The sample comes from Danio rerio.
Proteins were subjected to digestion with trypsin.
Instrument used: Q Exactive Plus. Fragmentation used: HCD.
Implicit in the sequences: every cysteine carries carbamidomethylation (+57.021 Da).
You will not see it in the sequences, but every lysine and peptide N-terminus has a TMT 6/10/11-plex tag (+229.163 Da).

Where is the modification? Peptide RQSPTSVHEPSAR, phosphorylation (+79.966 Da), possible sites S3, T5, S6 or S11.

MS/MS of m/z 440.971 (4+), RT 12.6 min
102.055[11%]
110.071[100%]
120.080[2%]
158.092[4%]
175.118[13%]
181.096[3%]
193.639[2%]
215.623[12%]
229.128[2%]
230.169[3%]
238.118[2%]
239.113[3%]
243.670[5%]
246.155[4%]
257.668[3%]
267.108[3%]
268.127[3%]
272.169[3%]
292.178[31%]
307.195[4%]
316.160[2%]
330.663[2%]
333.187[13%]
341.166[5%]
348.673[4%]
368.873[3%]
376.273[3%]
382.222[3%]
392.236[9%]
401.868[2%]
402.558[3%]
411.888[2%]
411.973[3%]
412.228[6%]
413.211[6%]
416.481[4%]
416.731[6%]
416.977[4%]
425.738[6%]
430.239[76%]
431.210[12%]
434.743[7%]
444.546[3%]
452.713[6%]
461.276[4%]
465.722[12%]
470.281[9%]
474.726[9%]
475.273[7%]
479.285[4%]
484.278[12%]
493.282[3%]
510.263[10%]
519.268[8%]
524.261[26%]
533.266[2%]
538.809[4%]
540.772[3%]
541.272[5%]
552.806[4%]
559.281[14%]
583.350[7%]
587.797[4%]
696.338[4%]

The modification is placed on S3, which gives RQS[Phospho]PTSVHEPSAR. Fits S3, not T5: b3++ at 341.166 and y10++ at 540.772. With the modification on S3 there is a fit to b3++ at 341.166 and y10++ at 540.772; with it on S6 there is not. There is a fit between y3 at 333.187, y4 at 430.239 and y5 at 559.281 and S3, and none between y3 at 333.187, y4 at 430.239 and y5 at 559.281 and S11.

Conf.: 0.99
Ion assignments:
  102.055 immonium E
  110.071 immonium H
  158.092 y1-NH3
  175.118 y1
  193.639 b1++
  215.623 y4++
  229.128 y2-NH3
  230.169 intact tag
  239.113 int HE-CO
  246.155 y2
  257.668 b2++
  267.108 int HE
  292.178 b3-H3PO4++
  316.160 y3-NH3
  333.187 y3
  341.166 b3++
  348.673 y6++
  412.228 y4-H2O
  413.211 y4-NH3
  430.239 y4
  431.210 b5-H2O++
  434.743 b6-H3PO4++
  444.546 b9+++
  474.726 b6-H2O++
  484.278 b7-H3PO4++
  524.261 b7-H2O++
  533.266 b7++
  540.772 y10++
  541.272 y5-H2O
  552.806 b8-H3PO4++
  559.281 y5
  583.350 b3-H3PO4
  696.338 y6